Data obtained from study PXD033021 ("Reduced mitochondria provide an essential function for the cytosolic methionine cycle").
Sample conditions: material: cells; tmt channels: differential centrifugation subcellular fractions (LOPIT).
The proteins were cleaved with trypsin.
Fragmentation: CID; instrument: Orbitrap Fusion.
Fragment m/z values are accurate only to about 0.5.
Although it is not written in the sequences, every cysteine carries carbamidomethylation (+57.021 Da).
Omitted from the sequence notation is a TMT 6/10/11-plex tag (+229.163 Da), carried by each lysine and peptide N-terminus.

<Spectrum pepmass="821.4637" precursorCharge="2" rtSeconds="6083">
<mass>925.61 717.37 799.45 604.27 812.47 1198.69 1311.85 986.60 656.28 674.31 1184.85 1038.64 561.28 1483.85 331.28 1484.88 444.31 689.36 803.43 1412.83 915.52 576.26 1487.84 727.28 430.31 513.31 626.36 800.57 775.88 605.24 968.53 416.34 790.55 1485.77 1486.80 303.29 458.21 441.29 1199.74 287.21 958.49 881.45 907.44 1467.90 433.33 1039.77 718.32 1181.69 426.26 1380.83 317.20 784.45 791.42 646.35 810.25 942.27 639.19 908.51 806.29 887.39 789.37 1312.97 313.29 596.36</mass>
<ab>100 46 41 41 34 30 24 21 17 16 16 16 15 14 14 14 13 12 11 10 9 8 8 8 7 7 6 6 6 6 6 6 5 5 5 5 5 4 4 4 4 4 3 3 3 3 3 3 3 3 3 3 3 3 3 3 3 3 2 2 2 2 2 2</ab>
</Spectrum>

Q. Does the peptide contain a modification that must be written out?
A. No, there is none to report.

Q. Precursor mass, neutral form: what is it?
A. The expression (m/z − 1.00728) × 2 evaluates to 1640.913 Da.

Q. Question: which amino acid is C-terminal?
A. That is arginine (R).

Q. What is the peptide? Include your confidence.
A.
- TICLPTAPTPVSR (confidence 0.99)

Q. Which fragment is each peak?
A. 458.21 [y4], 656.28 [y6], 727.28 [y7], 925.61 [y9], 1038.64 [y10], 1198.69 [y11], 1311.85 [y12], 331.28 [b1], 444.31 [b2], 604.27 [b3], 717.37 [b4], 915.52 [b6], 986.60 [b7], 1184.85 [b9], 1380.83 [b11], 1467.90 [b12], 441.29 [y4-NH3], 907.44 [y9-H2O], 1181.69 [y11-NH3], 426.26 [b2-H2O], 968.53 [b7-H2O], 303.29 [a1], 416.34 [a2], 576.26 [a3], 689.36 [a4], 812.47 [precursor-H2O²⁺], 605.24 [b3 13C], 718.32 [b4 13C], 1039.77 [y10 13C], 1199.74 [y11 13C], 1312.97 [y12 13C]

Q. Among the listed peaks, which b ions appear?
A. b1, b2, b3, b4, b6, b7, b9, b11 and b12.

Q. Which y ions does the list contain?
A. y4, y6, y7, y9, y10, y11 and y12.